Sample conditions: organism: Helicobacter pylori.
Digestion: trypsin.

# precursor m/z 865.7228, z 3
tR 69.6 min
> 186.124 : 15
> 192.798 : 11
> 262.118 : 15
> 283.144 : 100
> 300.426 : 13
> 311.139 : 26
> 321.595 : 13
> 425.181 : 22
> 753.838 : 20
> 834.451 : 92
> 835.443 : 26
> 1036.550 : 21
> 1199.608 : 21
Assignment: YFNVAGAC(+57.02)M(+15.99)HNDYTTPYTLGQR
Confidence: possible
Marked peaks:
- 262.118: internal FN
- 283.144: a2
- 311.139: b2
- 425.181: b3
- 834.451: y7
- 1036.550: y9
- 1199.608: y10